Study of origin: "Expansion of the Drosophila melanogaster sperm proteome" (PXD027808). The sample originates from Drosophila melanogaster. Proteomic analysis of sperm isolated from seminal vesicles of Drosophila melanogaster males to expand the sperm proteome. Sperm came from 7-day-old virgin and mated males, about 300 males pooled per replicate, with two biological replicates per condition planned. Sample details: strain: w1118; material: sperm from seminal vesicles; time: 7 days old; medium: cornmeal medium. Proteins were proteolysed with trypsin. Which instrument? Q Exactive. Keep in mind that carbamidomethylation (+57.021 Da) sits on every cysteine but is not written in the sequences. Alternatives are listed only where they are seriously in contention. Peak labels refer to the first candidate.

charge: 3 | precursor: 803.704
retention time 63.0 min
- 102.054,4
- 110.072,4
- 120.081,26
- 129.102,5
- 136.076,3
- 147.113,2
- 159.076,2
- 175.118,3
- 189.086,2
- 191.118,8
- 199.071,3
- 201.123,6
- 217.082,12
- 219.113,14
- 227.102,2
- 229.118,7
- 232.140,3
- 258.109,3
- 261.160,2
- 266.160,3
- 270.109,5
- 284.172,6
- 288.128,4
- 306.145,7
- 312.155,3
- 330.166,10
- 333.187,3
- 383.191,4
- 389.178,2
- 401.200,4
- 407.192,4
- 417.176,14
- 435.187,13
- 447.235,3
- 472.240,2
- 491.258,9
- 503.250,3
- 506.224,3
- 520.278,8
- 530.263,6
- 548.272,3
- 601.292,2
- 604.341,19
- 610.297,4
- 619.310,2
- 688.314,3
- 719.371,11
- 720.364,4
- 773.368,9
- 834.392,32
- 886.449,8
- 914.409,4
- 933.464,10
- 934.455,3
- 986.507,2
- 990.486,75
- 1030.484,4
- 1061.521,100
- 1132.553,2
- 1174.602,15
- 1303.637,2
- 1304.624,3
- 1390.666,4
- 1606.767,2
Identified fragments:
102.054	imm E
110.072	imm H
120.081	imm F
129.102	y1-H2O
136.076	imm Y
147.113	y1
201.123	a2
229.118	b2
266.160	y2-H2O
284.172	y2
312.155	b3-H2O
330.166	b3
447.235	y3
610.297	y4
688.314	b6
773.368	y5
886.449	y6
914.409	b8
1132.553	y8
Best hit: VETDKDPEFSEM(ox)VLYYYHK, 99%
Modified residues: oxidation on M12
Formula: C110H157N23O36S
Calculated monoisotopic mass: 2408.0882 Da
Matched intensity: 21%
Cleavages seen: 11 of 18
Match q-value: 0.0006
Protein match: Glutamate dehydrogenase (bb8, Q9VCN3)
Taxon: Drosophila melanogaster
Neutral mass: 2408.090 Da
Stretches of unproven order: V1-E2, D4-D6, P7-E8, F9-E11, M12-V13